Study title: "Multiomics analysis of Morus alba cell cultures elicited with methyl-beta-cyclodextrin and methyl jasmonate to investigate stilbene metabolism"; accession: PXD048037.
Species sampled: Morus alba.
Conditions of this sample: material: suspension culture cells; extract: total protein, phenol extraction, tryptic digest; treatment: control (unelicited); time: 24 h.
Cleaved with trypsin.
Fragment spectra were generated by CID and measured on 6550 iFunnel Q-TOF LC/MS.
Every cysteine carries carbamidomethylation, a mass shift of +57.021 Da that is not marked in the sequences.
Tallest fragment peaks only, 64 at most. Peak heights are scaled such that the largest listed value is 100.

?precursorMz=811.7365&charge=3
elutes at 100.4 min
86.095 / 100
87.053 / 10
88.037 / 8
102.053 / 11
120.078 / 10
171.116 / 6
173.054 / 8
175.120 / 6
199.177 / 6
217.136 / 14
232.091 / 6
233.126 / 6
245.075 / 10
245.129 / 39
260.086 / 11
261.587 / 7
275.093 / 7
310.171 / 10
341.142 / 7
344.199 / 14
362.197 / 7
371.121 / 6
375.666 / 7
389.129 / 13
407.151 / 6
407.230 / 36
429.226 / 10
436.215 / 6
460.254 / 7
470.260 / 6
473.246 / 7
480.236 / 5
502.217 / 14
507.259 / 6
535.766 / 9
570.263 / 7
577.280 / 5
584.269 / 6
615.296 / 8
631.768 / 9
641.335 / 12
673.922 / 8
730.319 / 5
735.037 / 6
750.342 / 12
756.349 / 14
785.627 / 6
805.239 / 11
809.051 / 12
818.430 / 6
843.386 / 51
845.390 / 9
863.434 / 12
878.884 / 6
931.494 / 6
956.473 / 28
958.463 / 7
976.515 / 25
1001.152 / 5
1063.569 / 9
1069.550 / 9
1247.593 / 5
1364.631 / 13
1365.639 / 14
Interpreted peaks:
ion	m/z
imm(L/I)	86.095
imm(D)	88.037
imm(E)	102.053
imm(F)	120.078
internal GD	173.054
a2	217.136
internal DE	245.075
b2	245.129
internal SGD	260.086
y2	310.171
b3	344.199
internal SGDE	389.129
internal YQD	407.151
y3	407.230
internal QDLL	470.260
b4	507.259
y5	641.335
b6	750.342
y6	756.349
y7	843.386
b7	863.434
y8	956.473
b8	976.515
b9	1063.569
y9	1069.550
b12	1364.631
b12 M+1	1365.639
Best match: MLVYQDLLSGDELLSDSFPYK
Probability correct: 0.99
Elemental formula: C111H169N23O36S | Monoisotopic mass: 2432.1821 Da | Precursor error: +2.3 ppm | Explained intensity: 65% | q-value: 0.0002 | Precursor neutral mass: 2432.188 Da